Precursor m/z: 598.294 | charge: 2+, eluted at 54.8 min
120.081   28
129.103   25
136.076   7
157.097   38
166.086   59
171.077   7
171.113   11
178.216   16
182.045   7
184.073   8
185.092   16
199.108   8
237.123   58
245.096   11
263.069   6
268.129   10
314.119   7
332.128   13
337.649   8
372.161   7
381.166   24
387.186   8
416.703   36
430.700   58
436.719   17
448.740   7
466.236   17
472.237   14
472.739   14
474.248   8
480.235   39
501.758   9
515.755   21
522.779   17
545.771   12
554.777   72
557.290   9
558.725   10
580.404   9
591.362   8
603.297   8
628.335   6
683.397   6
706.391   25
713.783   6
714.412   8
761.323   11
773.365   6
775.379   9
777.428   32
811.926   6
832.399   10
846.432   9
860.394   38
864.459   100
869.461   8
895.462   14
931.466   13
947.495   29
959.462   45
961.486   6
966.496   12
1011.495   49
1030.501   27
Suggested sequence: SPM[+15.9949]SADRVVAF (99%)
Elemental formula: C51H82N14O17S
Monoisotopic mass: 1194.5703 Da
Share of listed intensity explained: 73%
Cleavages seen: 10 of 10
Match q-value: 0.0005
Measured neutral mass: 1194.573 Da
Residues whose order the peaks leave open: none
Annotation:
120.081   28 = immonium F
129.103   25 = unassigned
136.076   7 = unassigned
157.097   38 = a2+
166.086   59 = y1+
171.077   7 = unassigned
171.113   11 = VA internal
178.216   16 = unassigned
182.045   7 = unassigned
184.073   8 = unassigned
185.092   16 = b2+
199.108   8 = unassigned
237.123   58 = y2+
245.096   11 = PM[+15.9949] internal
263.069   6 = unassigned
268.129   10 = b3-CH4SO+
314.119   7 = b3-H2O+
332.128   13 = b3+
337.649   8 = unassigned
372.161   7 = b7-H2O++
381.166   24 = b7++
387.186   8 = unassigned
416.703   36 = unassigned
430.700   58 = b8++
436.719   17 = unassigned
448.740   7 = unassigned
466.236   17 = unassigned
472.237   14 = unassigned
472.739   14 = unassigned
474.248   8 = unassigned
480.235   39 = b9++
501.758   9 = unassigned
515.755   21 = b10++
522.779   17 = y10-CH4SO++
545.771   12 = y10-H2O++
554.777   72 = y10++
557.290   9 = unassigned
558.725   10 = unassigned
580.404   9 = unassigned
591.362   8 = y5+
603.297   8 = unassigned
628.335   6 = unassigned
683.397   6 = unassigned
706.391   25 = y6+
713.783   6 = unassigned
714.412   8 = unassigned
761.323   11 = b7+
773.365   6 = unassigned
775.379   9 = unassigned
777.428   32 = y7+
811.926   6 = unassigned
832.399   10 = a8+
846.432   9 = unassigned
860.394   38 = b8+
864.459   100 = y8+
869.461   8 = unassigned
895.462   14 = b9-CH4SO+
931.466   13 = a9+
947.495   29 = y9-CH4SO+
959.462   45 = b9+
961.486   6 = unassigned
966.496   12 = b10-CH4SO+
1011.495   49 = y9+
1030.501   27 = b10+

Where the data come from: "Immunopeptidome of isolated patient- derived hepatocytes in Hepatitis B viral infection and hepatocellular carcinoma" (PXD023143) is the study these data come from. Species sampled: Homo sapiens. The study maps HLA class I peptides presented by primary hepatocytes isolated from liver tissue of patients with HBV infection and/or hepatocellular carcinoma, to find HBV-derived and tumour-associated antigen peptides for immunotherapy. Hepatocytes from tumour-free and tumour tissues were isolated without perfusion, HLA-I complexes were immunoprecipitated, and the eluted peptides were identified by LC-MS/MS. Proteolytic digestion was not part of the sample preparation. Note that the data were acquired on Orbitrap Fusion Lumos with HCD fragmentation.